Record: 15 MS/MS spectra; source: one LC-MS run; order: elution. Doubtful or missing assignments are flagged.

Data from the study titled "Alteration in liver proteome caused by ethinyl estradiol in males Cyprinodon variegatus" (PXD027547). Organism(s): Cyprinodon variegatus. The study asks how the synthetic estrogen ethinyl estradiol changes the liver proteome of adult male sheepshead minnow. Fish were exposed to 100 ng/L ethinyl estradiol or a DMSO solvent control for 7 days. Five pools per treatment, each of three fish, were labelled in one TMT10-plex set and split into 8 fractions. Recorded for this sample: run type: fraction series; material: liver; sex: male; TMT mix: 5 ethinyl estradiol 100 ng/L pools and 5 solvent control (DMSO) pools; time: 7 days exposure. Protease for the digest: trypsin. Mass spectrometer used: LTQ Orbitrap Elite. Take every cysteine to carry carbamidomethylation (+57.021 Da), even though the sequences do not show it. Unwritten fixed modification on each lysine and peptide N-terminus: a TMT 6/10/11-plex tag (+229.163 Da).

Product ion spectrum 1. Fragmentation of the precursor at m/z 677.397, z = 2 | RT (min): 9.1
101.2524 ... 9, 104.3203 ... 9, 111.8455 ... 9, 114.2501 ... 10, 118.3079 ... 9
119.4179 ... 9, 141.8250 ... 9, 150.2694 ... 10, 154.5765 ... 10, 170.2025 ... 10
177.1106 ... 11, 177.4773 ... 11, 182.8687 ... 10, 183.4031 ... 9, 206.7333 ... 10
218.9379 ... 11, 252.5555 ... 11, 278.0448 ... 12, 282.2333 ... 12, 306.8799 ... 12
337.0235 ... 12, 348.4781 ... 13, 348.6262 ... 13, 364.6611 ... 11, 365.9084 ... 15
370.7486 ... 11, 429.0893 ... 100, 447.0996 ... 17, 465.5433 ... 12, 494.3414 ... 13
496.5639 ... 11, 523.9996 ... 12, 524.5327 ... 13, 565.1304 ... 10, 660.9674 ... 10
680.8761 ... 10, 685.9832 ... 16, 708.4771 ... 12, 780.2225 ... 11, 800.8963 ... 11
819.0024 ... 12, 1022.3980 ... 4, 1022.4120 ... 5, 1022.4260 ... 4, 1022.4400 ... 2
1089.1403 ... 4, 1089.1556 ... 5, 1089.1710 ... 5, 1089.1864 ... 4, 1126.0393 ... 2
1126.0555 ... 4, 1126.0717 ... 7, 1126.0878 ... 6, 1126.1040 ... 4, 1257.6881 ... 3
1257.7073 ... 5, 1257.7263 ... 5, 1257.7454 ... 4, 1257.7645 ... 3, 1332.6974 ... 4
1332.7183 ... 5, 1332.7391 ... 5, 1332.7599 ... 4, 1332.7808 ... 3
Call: no peptide assigned

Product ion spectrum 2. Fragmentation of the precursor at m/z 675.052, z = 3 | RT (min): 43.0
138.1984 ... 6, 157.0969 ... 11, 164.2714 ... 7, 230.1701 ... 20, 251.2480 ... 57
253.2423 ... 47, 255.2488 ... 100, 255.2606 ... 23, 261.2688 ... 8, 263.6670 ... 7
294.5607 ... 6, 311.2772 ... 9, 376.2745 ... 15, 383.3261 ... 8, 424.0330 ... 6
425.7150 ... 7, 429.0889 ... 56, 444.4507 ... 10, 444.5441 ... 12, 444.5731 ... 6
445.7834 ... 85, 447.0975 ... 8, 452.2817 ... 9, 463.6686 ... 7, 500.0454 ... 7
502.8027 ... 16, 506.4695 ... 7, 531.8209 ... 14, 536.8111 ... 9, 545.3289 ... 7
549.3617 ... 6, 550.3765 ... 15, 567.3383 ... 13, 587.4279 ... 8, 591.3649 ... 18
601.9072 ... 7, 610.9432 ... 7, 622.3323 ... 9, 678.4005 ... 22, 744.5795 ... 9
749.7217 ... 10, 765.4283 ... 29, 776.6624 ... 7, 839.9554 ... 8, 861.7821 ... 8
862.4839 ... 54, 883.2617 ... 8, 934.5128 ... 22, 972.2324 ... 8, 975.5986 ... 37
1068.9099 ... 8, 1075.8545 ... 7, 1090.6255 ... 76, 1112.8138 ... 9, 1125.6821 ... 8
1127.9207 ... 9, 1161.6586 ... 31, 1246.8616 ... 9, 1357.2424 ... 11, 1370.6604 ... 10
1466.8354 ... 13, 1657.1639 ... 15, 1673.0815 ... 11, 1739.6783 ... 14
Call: KGNSGTSAPSSGASK
How sure: 95%
Peak identities:
* 230.17 = intact tag
* 376.27 = y1
* 536.81 = b7-H2O++
* 587.43 = b1
* 591.36 = y4
* 678.40 = y5
* 765.43 = y6
* 862.48 = y7
* 1090.63 = b7
* 1161.66 = b8

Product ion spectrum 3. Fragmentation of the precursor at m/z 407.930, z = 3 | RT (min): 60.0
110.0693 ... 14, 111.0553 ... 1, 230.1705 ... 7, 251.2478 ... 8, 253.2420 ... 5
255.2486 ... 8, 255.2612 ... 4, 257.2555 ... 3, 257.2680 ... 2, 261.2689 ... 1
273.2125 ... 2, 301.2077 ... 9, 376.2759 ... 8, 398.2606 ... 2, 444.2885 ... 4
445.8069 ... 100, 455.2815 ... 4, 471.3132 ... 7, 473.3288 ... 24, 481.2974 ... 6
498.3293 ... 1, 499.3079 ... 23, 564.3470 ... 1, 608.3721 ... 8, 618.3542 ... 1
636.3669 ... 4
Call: APTHLPK
How sure: 95%
Peak identities:
* 110.07 = immonium H
* 230.17 = intact tag
* 273.21 = a1
* 301.21 = b1
* 376.28 = y1
* 398.26 = b2
* 471.31 = a3
* 473.33 = y2
* 481.30 = b3-H2O
* 499.31 = b3
* 608.37 = a4
* 618.35 = b4-H2O
* 636.37 = b4

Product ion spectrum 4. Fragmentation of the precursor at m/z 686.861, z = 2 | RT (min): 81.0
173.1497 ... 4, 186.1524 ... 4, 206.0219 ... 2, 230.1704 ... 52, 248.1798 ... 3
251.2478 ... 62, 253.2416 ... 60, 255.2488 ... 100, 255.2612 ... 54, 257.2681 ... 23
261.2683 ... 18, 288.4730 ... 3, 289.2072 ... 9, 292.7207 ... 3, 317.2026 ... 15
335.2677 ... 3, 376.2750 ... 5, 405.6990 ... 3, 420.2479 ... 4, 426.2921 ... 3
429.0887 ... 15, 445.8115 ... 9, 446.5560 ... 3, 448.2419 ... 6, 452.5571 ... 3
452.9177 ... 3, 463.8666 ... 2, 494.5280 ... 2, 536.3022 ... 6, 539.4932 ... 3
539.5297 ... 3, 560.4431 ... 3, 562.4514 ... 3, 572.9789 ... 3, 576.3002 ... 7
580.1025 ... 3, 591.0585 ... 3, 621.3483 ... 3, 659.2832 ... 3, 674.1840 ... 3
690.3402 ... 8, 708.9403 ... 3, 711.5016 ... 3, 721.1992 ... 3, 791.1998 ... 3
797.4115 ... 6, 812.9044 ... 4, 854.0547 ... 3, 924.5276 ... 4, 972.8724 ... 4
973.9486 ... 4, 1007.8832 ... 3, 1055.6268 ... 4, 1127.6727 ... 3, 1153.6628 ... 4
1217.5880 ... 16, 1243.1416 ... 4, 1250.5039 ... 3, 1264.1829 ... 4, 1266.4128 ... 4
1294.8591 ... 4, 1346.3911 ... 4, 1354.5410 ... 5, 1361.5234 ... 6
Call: SMQNFCK
How sure: 80%
Peak identities:
* 230.17 = intact tag
* 289.21 = a1
* 317.20 = b1
* 376.28 = y1
* 420.25 = a2
* 448.24 = b2
* 536.30 = y2
* 576.30 = b3
* 690.34 = b4
* 797.41 = y4

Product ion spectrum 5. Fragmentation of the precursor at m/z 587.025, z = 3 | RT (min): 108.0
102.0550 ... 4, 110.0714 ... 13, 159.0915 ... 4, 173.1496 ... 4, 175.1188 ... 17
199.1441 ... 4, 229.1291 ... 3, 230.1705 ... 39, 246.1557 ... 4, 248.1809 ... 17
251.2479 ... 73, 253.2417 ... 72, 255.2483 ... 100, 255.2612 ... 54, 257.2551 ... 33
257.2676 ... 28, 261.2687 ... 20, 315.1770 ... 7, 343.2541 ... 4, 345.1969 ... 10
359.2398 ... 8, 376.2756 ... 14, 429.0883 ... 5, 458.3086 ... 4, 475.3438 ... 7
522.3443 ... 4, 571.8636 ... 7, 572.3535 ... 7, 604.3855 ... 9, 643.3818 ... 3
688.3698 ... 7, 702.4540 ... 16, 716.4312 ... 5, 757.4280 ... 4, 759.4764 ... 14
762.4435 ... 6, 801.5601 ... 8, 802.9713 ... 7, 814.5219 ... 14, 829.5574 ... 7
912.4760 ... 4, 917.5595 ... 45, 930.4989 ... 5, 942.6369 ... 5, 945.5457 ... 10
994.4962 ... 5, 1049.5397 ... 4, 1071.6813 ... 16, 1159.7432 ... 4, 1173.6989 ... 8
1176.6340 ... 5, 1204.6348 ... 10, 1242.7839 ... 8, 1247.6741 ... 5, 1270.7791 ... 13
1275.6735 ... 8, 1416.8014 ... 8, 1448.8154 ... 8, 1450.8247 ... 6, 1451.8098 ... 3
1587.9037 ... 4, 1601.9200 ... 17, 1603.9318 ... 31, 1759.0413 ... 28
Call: LKELEAQLNSR
How sure: 55%
Peak identities:
* 102.06 = immonium E
* 175.12 = y1
* 230.17 = intact tag
* 343.25 = b1
* 571.86 = b6++
* 688.37 = y6
* 801.56 = a3
* 829.56 = b3
* 930.50 = y8
* 942.64 = b4
* 1071.68 = b5
* 1242.78 = a7
* 1270.78 = b7
* 1416.80 = y10
* 1759.04 = prec

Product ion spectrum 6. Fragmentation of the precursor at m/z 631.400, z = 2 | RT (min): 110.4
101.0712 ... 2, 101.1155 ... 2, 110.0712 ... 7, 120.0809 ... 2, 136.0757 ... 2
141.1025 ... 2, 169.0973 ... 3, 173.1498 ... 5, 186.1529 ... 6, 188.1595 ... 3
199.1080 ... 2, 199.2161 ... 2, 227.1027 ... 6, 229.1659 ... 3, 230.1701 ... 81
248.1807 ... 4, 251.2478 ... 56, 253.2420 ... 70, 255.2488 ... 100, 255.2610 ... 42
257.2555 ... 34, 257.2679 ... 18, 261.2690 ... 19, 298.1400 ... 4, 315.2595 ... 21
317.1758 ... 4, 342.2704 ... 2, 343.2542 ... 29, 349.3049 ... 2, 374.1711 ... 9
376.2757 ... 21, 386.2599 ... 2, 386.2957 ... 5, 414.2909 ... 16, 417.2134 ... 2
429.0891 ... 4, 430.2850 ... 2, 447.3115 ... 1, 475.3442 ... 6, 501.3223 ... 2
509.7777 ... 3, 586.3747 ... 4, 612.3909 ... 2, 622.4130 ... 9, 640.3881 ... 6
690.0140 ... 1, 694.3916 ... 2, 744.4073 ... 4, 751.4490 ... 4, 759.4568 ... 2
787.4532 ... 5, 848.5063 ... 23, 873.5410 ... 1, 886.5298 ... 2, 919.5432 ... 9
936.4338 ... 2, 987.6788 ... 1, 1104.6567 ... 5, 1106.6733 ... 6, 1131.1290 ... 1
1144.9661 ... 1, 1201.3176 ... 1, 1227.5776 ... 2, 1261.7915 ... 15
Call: LASSNLAK
How sure: 60%
Peak identities:
* 230.17 = intact tag
* 315.26 = a1
* 343.25 = b1
* 376.28 = y1
* 386.30 = a2
* 414.29 = b2
* 430.29 = y2-NH3
* 447.31 = y2
* 501.32 = b3
* 848.51 = y6
* 886.53 = b7
* 919.54 = y7
* 1261.79 = prec

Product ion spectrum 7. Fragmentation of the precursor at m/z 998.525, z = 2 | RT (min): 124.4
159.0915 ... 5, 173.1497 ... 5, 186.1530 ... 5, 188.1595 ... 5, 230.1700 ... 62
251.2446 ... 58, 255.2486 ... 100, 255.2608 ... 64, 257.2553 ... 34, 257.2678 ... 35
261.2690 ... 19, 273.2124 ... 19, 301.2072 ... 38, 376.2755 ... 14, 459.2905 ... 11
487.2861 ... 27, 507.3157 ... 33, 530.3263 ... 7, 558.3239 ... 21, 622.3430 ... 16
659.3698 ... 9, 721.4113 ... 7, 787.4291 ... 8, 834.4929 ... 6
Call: AWATQNCTLVDMK
How sure: 99%
Peak identities:
* 159.09 = immonium W
* 230.17 = intact tag
* 273.21 = a1
* 301.21 = b1
* 376.28 = y1
* 459.29 = a2
* 487.29 = b2
* 507.32 = y2
* 530.33 = a3
* 558.32 = b3
* 622.34 = y3
* 659.37 = b4
* 721.41 = y4
* 787.43 = b5
* 834.49 = y5

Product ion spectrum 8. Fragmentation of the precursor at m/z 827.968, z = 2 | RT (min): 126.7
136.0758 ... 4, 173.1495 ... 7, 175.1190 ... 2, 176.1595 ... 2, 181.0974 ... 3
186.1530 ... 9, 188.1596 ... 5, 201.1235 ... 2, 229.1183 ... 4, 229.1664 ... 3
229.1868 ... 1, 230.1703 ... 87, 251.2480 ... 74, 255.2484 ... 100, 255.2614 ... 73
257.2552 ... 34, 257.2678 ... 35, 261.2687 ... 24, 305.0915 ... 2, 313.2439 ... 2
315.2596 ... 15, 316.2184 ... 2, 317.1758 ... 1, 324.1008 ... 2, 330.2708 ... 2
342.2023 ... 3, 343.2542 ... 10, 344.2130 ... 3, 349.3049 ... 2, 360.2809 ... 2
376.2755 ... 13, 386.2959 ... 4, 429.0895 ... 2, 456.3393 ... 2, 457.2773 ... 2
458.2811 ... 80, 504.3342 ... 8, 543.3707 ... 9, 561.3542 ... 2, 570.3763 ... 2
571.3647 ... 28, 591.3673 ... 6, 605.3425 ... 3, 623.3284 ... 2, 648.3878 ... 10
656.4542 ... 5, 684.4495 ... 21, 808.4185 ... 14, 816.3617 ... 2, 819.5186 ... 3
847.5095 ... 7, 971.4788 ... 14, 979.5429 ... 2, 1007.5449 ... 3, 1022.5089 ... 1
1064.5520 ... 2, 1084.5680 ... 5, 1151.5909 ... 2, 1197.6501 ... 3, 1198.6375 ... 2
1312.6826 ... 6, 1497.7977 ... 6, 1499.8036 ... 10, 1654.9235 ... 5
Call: IDILYCGSQK
How sure: 99%
Peak identities:
* 136.08 = immonium Y
* 230.17 = intact tag
* 305.09 = CGS internal
* 315.26 = a1
* 342.20 = DIL internal
* 343.25 = b1
* 376.28 = y1
* 458.28 = b2
* 504.33 = y2
* 543.37 = a3
* 571.36 = b3
* 591.37 = y3
* 648.39 = y4
* 656.45 = a4
* 684.45 = b4
* 808.42 = y5
* 819.52 = a5
* 847.51 = b5
* 971.48 = y6
* 979.54 = a6
* 1007.54 = b6
* 1084.57 = y7
* 1151.59 = b8
* 1197.65 = y8
* 1312.68 = y9
* 1654.92 = prec

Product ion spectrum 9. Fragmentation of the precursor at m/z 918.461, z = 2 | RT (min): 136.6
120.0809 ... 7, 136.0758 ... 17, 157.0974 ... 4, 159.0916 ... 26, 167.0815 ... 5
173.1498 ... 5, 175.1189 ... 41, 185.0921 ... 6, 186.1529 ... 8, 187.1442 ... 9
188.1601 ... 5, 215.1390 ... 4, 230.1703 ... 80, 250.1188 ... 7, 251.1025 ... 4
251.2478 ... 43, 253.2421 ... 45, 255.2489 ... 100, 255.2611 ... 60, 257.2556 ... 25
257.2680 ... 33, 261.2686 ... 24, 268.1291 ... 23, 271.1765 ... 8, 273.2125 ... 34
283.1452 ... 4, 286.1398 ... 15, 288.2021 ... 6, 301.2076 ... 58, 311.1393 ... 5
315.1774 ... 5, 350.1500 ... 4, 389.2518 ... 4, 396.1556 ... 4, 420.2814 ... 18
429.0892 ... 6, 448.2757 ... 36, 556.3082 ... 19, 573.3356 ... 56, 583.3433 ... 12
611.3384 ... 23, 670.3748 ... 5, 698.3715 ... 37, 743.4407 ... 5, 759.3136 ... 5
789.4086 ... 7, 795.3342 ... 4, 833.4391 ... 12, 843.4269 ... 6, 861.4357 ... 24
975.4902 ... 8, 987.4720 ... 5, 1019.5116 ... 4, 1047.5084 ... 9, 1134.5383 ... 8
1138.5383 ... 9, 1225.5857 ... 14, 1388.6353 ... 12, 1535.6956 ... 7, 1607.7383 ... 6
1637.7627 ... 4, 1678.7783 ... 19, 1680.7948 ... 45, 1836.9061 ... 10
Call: AFYSYWSEPSTIR
How sure: 99%
Peak identities:
* 120.08 = immonium F
* 136.08 = immonium Y
* 157.10 = PS-CO internal
* 159.09 = immonium W
* 167.08 = PS-H2O internal
* 175.12 = y1
* 185.09 = PS internal
* 187.14 = TI-CO internal
* 215.14 = TI internal
* 230.17 = intact tag
* 251.10 = YS internal
* 268.13 = PST-H2O internal
* 271.18 = y2-NH3
* 273.21 = a1
* 283.15 = FY-CO internal
* 286.14 = PST internal
* 288.20 = y2
* 301.21 = b1
* 311.14 = FY internal
* 350.15 = YW internal
* 389.25 = y3
* 420.28 = a2
* 448.28 = b2
* 556.31 = y5-NH3
* 573.34 = y5
* 583.34 = a3
* 611.34 = b3
* 670.37 = a4
* 698.37 = b4
* 789.41 = y7
* 833.44 = a5
* 843.43 = b5-H2O
* 861.44 = b5
* 975.49 = y8
* 1019.51 = a6
* 1047.51 = b6
* 1134.54 = b7
* 1225.59 = y10
* 1388.64 = y11

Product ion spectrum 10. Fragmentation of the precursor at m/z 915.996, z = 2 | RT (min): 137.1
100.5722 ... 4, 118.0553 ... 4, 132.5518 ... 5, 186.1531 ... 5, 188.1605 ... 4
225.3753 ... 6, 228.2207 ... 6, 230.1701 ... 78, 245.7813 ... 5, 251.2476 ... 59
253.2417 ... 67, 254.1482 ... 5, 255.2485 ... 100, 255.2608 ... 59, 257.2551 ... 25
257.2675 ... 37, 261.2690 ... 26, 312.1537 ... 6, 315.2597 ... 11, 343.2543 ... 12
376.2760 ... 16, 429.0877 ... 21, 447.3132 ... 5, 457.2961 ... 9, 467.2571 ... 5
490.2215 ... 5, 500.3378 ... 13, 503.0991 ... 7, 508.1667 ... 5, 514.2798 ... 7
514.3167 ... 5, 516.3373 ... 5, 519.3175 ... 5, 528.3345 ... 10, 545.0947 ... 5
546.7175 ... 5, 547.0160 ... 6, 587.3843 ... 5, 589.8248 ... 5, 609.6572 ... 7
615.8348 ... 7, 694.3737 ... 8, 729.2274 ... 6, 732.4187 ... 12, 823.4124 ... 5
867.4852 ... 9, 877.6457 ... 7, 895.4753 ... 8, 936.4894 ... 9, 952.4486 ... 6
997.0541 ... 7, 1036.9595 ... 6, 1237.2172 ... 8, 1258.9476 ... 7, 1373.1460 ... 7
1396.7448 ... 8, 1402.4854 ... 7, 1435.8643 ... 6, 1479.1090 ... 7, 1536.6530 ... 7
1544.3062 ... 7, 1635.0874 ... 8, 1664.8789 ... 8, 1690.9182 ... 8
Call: INAFGYLECSAK
How sure: 90%
Peak identities:
* 230.17 = intact tag
* 315.26 = a1
* 343.25 = b1
* 376.28 = y1
* 447.31 = y2
* 457.30 = b2
* 500.34 = a3
* 516.34 = y3-H2O
* 528.33 = b3
* 694.37 = y4
* 732.42 = b5
* 823.41 = y5
* 867.49 = a6
* 895.48 = b6
* 936.49 = y6

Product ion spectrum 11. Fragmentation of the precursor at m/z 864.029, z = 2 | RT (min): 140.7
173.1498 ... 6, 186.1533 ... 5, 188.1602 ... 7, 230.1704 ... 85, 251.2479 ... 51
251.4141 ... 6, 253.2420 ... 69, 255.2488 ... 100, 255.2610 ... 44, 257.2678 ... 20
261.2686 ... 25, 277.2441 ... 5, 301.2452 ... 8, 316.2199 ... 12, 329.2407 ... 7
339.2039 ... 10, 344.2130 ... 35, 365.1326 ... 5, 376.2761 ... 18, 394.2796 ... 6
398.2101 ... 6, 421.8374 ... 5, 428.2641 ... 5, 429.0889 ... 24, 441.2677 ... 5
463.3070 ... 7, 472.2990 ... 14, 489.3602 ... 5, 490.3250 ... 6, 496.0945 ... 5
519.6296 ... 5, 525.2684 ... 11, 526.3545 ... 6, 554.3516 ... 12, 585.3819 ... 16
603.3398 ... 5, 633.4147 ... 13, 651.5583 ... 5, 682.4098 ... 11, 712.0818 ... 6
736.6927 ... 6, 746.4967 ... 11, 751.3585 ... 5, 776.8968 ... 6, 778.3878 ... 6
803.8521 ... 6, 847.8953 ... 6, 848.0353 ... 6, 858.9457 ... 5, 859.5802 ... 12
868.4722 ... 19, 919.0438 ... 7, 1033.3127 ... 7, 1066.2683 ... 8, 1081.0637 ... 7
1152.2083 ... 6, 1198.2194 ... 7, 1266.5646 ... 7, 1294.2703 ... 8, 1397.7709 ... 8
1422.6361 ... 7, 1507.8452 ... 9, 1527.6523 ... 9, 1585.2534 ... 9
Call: NPLQADIIGLSK
How sure: 99%
Peak identities:
* 230.17 = intact tag
* 316.22 = a1
* 344.21 = b1
* 376.28 = y1
* 441.27 = b2
* 463.31 = y2
* 526.35 = a3
* 554.35 = b3
* 633.41 = y4
* 682.41 = b4
* 746.50 = y5
* 859.58 = y6
* 868.47 = b6

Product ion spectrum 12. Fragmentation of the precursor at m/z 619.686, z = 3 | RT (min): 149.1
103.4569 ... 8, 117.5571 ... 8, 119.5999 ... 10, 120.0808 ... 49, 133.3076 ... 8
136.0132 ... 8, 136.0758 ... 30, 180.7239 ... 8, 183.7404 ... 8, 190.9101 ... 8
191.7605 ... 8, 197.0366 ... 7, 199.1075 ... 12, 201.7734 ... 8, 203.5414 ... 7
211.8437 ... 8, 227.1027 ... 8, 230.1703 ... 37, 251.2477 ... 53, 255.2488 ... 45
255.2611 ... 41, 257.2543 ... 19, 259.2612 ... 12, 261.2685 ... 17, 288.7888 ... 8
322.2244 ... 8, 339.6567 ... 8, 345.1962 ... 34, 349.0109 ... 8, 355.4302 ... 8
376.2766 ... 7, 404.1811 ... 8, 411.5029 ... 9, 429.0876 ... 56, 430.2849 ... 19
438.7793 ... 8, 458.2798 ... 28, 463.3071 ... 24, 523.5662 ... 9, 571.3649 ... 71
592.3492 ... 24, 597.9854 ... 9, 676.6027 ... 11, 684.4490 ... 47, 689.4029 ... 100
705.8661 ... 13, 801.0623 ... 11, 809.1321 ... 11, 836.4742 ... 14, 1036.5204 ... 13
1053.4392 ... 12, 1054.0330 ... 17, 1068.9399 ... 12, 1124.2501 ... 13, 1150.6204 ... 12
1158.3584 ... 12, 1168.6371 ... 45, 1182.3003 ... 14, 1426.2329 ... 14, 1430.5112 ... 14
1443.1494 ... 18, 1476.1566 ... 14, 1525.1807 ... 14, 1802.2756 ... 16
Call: DLLLYSSFPESK
How sure: 99%
Peak identities:
* 120.08 = immonium F
* 136.08 = immonium Y
* 199.11 = PE-CO internal
* 227.10 = PE internal
* 230.17 = intact tag
* 345.20 = b1
* 376.28 = y1
* 430.28 = a2
* 458.28 = b2
* 463.31 = y2
* 571.36 = b3
* 592.35 = y3
* 684.45 = b4
* 689.40 = y4
* 836.47 = y5
* 1168.64 = b8

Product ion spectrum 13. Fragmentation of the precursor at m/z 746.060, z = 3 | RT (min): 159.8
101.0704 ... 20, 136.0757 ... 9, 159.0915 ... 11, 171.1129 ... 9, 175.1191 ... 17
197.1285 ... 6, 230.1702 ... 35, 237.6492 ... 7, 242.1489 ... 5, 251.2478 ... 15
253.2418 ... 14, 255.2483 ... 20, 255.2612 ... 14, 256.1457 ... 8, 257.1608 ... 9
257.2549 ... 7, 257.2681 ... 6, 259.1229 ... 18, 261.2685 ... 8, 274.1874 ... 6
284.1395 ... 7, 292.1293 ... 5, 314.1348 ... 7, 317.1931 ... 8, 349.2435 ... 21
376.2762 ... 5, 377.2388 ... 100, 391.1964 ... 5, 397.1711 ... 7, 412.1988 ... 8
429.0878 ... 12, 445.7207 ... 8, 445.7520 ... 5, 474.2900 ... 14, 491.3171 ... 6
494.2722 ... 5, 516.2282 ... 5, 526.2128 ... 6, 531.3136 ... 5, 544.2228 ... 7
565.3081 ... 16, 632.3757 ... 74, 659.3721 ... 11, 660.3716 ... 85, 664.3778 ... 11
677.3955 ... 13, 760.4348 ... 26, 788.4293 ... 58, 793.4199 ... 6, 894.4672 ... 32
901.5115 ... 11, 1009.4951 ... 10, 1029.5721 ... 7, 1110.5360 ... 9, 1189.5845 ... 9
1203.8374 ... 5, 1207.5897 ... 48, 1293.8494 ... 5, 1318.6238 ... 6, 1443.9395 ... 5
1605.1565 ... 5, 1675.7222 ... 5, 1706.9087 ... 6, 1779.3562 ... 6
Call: FPWQLQPTDTEVAGYVR
How sure: 99%
Peak identities:
* 101.07 = immonium Q
* 136.08 = immonium Y
* 159.09 = immonium W
* 171.11 = VA internal
* 175.12 = y1
* 230.17 = intact tag
* 242.15 = QL internal
* 256.15 = PW-CO internal
* 257.16 = y2-NH3
* 274.19 = y2
* 284.14 = PW internal
* 292.13 = AGY internal
* 314.13 = PTD internal
* 349.24 = a1
* 377.24 = b1
* 391.20 = VAGY internal
* 412.20 = PWQ internal
* 474.29 = b2
* 494.27 = y4
* 544.22 = PTDTE internal
* 565.31 = y5
* 632.38 = a3
* 660.37 = b3
* 664.38 = y6
* 760.43 = a4
* 788.43 = b4
* 793.42 = y7
* 894.47 = y8
* 901.51 = b5
* 1009.50 = y9
* 1029.57 = b6
* 1110.54 = y10
* 1189.58 = y11-H2O
* 1207.59 = y11
* 1318.62 = y12-NH3

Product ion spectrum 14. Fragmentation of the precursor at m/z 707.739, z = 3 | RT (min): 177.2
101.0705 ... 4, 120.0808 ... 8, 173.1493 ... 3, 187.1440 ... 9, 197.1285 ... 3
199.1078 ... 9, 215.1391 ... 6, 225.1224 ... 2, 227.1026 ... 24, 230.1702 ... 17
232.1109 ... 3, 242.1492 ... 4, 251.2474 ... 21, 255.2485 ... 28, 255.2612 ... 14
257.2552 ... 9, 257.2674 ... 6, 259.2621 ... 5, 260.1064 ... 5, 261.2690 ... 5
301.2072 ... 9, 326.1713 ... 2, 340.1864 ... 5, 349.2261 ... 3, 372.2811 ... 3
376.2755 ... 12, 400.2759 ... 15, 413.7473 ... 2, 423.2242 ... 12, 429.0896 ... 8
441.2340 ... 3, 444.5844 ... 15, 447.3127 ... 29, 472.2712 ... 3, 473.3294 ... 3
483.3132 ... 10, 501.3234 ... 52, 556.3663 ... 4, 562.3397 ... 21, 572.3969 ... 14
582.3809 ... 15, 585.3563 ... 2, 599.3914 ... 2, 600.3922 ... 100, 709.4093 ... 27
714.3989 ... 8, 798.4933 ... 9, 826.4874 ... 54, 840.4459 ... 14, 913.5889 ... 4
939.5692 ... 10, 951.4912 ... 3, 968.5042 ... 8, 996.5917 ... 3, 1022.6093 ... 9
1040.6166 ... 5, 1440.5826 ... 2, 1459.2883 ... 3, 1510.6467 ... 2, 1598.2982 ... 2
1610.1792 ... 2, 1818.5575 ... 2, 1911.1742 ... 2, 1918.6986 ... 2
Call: AVTVPELTLQMFDAK
How sure: 99%
Peak identities:
* 101.07 = immonium Q
* 120.08 = immonium F
* 187.14 = LT-CO internal
* 197.13 = VP internal
* 199.11 = PE-CO internal
* 215.14 = LT internal
* 227.10 = PE internal
* 230.17 = intact tag
* 232.11 = QM-CO internal
* 242.15 = LQ internal
* 260.11 = QM internal
* 301.21 = b1
* 326.17 = VPE internal
* 340.19 = PEL internal
* 372.28 = a2
* 376.28 = y1
* 400.28 = b2
* 441.23 = PELT internal
* 447.31 = y2
* 473.33 = a3
* 483.31 = b3-H2O
* 501.32 = b3
* 562.34 = y3
* 572.40 = a4
* 582.38 = b4-H2O
* 600.39 = b4
* 709.41 = y4
* 798.49 = a6
* 826.49 = b6
* 840.45 = y5
* 939.57 = b7
* 968.50 = y6
* 1022.61 = b8-H2O
* 1040.62 = b8

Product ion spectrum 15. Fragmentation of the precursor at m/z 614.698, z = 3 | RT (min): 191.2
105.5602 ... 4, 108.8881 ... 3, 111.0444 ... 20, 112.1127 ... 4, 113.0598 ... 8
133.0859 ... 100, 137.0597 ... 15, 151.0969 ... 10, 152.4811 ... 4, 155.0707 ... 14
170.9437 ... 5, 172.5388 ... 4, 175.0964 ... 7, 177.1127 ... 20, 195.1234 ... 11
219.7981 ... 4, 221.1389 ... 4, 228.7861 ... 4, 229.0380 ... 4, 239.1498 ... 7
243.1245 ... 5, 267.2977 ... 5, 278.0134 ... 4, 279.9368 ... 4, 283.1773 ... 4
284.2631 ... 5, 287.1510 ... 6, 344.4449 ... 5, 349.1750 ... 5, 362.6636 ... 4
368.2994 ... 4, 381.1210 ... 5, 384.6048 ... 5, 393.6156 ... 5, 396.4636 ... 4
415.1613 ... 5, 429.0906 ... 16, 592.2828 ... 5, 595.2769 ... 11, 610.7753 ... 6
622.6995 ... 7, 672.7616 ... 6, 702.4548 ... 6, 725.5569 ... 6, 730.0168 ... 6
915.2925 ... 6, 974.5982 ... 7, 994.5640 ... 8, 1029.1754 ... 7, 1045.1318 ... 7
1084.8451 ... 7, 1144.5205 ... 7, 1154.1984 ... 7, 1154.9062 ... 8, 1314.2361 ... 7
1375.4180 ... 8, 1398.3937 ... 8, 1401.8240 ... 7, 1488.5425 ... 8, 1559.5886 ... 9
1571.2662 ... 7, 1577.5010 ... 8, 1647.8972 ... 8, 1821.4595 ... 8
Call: no confident match